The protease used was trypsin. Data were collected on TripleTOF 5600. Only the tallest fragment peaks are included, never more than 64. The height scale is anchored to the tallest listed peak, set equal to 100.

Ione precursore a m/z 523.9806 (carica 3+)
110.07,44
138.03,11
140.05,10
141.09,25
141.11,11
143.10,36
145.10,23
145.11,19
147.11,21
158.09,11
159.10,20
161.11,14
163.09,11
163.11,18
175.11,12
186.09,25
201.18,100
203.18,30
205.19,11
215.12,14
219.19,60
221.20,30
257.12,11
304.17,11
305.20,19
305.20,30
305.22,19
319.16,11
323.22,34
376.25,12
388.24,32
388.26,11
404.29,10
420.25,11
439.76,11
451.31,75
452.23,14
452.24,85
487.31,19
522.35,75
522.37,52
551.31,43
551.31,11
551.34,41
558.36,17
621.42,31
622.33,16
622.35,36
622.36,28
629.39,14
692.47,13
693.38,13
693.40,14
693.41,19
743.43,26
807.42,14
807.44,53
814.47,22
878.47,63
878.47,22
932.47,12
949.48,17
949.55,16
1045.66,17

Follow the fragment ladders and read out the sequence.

Precursor at m/z 523.9806 and 3+, hence neutral mass 1568.920 Da.

y ladder, read from the C-terminal end, beginning with water plus a proton (19.018):
y1 451.31: +432.29 = K(+304.21)
y2 522.35: +71.04 = A
y3 621.42: +99.07 = V
y4 692.47: +71.05 = A
The whole peptide (MH+) lies 877.46 above the last y ion, matching an unresolved gap

b-ion ladder, read starting at the N-terminus, from a single proton (1.007):
b1 452.24: +451.23 = M(+15.99) with the terminal +304.21
b2 551.31: +99.07 = V
b3 622.35: +71.04 = A
b4 693.40: +71.05 = A
b5 807.44: +114.04 = N
b6 878.47: +71.03 = A

Result: [+304.2054]-M[+15.9949]VAANAAVAK[+304.2054], 1568.917 Da (calculated).

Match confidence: 0.99
Peak identities:
mz,ion
257.12,int. AAN
451.31,y1
452.24,b1
487.31,b2-CH4SO
522.35,y2
551.31,b2
551.34,y9-NH3^2
621.42,y3
622.35,b3
629.39,b4-CH4SO
692.47,y4
693.40,b4
743.43,b5-CH4SO
807.44,b5
814.47,b6-CH4SO
878.47,b6
932.47,b7-NH3
949.48,b7